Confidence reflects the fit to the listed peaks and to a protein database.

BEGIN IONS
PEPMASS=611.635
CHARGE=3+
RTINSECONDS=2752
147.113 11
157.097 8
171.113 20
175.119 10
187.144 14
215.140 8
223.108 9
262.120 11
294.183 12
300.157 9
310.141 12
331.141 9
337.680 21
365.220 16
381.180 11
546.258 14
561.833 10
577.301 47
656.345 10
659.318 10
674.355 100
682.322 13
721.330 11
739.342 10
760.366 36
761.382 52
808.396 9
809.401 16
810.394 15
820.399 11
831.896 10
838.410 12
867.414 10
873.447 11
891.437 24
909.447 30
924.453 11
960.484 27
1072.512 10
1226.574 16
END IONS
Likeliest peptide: VAGLEHGSSAYSPPDAFK [high, 99%]
Monoisotopic mass: 1831.8741 Da
Explained intensity: 66%
Backbone bonds with an ion: 12 of 17
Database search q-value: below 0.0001
Species: Zalophus californianus
Residues the ladder does not order: G3-E5, G7-S9, P14-D15
Assigned peaks: y6 (674.36); y7 (761.38); y5 (577.30); b10 (909.45); b10-H2O (891.44); y6^2+ (337.68); b2 (171.11); y3 (365.22); y12 (1226.57); y13^2+ (682.32); int PPD (310.14); y2 (294.18); b9 (838.41); int PPDA (381.18); y1 (147.11); y8 (924.45); b9-H2O (820.40); y16^2+ (831.90); b11 (1072.51); y17^2+ (867.41); y6-H2O (656.35); int GLE (300.16)

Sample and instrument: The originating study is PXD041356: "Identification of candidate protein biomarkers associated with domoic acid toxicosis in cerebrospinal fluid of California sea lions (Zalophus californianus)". Sample organism: Zalophus californianus. Sample details: material: cerebrospinal fluid; setting: stranded animals in rehabilitation, collected post-mortem. The protein sample was treated with trypsin for digestion. The mass spectrometer was Orbitrap Fusion Lumos.